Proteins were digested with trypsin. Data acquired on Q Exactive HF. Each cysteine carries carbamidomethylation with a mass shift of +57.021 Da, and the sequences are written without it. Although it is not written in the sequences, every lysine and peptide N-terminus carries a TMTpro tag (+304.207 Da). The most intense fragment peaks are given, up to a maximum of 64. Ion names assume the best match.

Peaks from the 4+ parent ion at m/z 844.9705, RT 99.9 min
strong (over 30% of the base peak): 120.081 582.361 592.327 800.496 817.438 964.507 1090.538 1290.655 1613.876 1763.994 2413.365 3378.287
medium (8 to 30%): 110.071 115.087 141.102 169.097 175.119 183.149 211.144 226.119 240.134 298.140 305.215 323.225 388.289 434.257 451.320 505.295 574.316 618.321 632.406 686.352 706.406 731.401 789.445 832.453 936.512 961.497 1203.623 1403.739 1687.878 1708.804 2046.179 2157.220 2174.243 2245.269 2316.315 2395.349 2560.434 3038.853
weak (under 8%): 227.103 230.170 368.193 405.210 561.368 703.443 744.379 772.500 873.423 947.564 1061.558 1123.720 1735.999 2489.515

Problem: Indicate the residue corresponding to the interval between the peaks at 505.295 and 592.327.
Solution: Measured gap 87.032 versus residue mass 87.032: a match to serine (S).

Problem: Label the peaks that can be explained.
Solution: y1 = 175.119, y3 = 405.210, y5 = 618.321, y6 = 731.401, y7 = 832.453, y8 = 961.497, y9 = 1090.538, y11 = 1290.655, y12 = 1403.739, y14 = 1613.876, y15 = 2046.179, y17 = 2245.269, y18 = 2316.315, y19 = 2413.365, y20 = 2560.434, b1 = 434.257, b2 = 505.295, b3 = 592.327, b5 = 817.438, b6 = 964.507, b7 = 1061.558, b9 = 1203.623, b11 = 1763.994, b15 = 2174.243, y19-H2O = 2395.349, b3-H2O = 574.316, b15-NH3 = 2157.220, a5 = 789.445, a6 = 936.512, a11 = 1735.999, int PA-CO = 141.102, int PA = 169.097, int PL-CO = 183.149, int PL = 211.144, int PQ = 226.119, int PAA = 240.134, int PAAQ = 368.193, int QK = 561.368, int AQK = 632.406, int AAQK = 703.443, int PAAQK = 800.496, immonium F = 120.081, intact tag = 305.215

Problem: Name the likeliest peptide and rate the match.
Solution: EASPQFPAAQKPLLSLEETLNVTER (confident, 99%)

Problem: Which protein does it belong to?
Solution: Protein tweety homolog 1 (Ttyh1, P0C5X8), residues 335 to 359; number of other genes with the same peptide: 1.

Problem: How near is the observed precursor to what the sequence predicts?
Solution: Since the calculated m/z is 844.9707, the error works out to -0.2 ppm.

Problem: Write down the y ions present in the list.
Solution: y1, y3, y5, y6, y7, y8, y9, y11, y12, y14, y15, y17, y18, y19 and y20.